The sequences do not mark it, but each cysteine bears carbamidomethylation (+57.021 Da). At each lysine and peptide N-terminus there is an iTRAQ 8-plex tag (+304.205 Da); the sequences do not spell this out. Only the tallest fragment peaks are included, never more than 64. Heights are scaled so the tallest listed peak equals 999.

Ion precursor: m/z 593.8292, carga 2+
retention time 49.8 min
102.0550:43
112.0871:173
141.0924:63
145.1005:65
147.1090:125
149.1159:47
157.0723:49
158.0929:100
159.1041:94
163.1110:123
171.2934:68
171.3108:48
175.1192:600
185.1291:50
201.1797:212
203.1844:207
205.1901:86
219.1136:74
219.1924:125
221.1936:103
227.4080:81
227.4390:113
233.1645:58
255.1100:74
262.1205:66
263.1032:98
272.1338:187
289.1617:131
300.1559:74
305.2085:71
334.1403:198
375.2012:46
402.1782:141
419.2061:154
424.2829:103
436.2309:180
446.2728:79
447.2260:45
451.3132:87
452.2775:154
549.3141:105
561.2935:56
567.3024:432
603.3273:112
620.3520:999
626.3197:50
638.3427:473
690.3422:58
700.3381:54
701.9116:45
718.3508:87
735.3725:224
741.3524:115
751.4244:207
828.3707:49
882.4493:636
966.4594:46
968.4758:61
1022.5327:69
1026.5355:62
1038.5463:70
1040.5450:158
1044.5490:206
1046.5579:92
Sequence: FDALFNR
Posterior probability: 0.99
Modified residues: only the fixed ones; Chemical formula: C48[13C]7H83N14[15N]O14; Mass error: -0.9 ppm; Matched intensity: 52%; Cleavages seen: 6 of 6; Measured neutral mass: 1185.644 Da
Fragment annotation:
  620.3520 y_5
  175.1192 y_1
  638.3427 b_3
  567.3024 b_2
  735.3725 y_6
  751.4244 b_4
  272.1338 y_2-NH3
  436.2309 y_3
  112.0871 Imm-R-NH3
  452.2775 b_1
  419.2061 y_3-NH3
  289.1617 y_2
  603.3273 y_5-NH3
  549.3141 y_4
  424.2829 a_1
  158.0929 y_1-NH3
  718.3508 y_6-NH3
  300.1559 internal-DAL
  262.1205 internal-FN
  185.1291 internal-AL
  375.2012 internal-LFN
  447.2260 internal-DALF

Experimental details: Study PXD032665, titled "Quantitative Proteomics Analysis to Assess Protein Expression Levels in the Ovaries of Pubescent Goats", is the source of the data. The sample derives from Capra hircus. The study compares ovarian protein abundance between prepubertal and pubertal goats of an indigenous breed to find proteins linked to puberty onset. Left ovaries from three prepubertal and three pubertal goats were labelled with iTRAQ, pooled and analysed together by LC-MS/MS. The sample: strain: Anhui white goat; material: ovary; itraq mix: prepubertal and pubertal ovaries. Digestion was done with trypsin. Source instrument: Q Exactive HF.